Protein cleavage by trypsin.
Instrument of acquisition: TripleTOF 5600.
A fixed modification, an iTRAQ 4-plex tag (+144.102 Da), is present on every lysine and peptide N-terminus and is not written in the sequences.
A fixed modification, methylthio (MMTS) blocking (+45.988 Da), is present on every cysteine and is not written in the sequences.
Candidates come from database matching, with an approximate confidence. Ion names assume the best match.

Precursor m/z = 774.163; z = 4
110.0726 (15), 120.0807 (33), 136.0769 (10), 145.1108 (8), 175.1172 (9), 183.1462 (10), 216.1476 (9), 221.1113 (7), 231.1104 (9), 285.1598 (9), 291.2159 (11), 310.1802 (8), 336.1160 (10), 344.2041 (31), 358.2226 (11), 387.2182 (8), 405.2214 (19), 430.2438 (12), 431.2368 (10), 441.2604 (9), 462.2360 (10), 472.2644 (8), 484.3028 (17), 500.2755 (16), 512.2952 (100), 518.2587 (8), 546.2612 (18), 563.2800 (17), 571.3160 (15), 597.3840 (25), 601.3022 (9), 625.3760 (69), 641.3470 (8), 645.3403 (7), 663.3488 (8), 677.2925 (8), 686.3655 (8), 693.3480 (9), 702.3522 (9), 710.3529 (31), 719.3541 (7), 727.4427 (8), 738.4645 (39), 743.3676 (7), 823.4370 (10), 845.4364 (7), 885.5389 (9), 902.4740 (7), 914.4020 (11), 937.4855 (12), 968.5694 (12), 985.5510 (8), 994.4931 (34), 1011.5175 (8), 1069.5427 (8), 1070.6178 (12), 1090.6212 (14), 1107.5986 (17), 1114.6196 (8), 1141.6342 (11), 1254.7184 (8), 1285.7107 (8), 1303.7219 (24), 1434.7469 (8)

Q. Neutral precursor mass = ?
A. Subtract 1.00728 from the m/z and multiply the result by 4: 3092.623 Da.

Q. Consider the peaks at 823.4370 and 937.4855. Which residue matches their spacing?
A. The gap amounts to 114.0485; the matching residue is asparagine (N) at residue mass 114.0429.

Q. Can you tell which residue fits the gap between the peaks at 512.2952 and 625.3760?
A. Spacing 113.0808 -> leucine or isoleucine (L/I), residue mass 113.0841.

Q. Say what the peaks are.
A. 120.08 F immonium, 136.08 Y immonium, 145.11 tag ion, 175.12 y1, 216.15 b1, 344.20 b3, 441.26 b4, 484.30 a5, 512.30 b5, 546.26 y5-NH3, 563.28 y5, 597.38 a6, 625.38 b6, 710.35 y6, 738.46 b7, 823.44 y7, 885.54 b8, 937.49 y8, 968.57 b9-H2O, 994.49 y9, 1107.60 y10, 1114.62 b10, 1285.71 y12-H2O, 1303.72 y12, 1434.75 y13

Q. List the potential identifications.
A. AAGPAILFTQPIGYDMPVLGNLFGTTER (99%)

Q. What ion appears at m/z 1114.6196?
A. The ion observed at m/z 1114.6196 is b10. It represents the first 10 residues (AAGPAILFTQ), charge 1+.

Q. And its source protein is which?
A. 4-hydroxy-3-polyprenylbenzoate decarboxylase (DN052_08460, A0A2W1K393), residues 42 to 69.